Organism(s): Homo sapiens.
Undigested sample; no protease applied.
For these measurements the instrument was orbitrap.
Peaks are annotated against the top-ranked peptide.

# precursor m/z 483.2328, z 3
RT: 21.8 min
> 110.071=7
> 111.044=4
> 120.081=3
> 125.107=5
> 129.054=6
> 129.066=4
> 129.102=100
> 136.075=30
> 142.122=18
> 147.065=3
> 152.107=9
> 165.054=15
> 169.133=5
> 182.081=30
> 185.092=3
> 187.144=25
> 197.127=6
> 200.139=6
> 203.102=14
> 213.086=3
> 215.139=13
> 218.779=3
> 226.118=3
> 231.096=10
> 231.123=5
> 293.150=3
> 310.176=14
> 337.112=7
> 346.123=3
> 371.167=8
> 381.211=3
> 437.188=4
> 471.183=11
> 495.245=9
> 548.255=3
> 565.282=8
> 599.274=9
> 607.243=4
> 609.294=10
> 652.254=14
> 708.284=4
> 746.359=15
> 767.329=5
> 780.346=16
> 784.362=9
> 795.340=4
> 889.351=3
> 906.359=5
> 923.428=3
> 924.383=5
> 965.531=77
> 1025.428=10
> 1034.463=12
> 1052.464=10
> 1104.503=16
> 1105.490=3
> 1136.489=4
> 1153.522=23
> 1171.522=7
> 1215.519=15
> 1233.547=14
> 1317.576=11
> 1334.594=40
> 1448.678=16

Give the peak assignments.
y1 +Y (182.081); y2 +K (310.176); y3 +A (381.211); y5 +NN (609.294); y6 +H (746.359); y8++ +DK (495.245); y9 +D (1104.503); y10 +E (1233.547); y11 +T (1334.594); b2 +LT (215.139); y2-NH3 (293.150); y11-NH3 (1317.576); b2-H2O (197.127); a2 (187.144); internal TED (346.123); internal HNNA (437.188); imm. H (110.071); imm. Y (136.075)

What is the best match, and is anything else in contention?
LTEDDKHNNAKY - 99%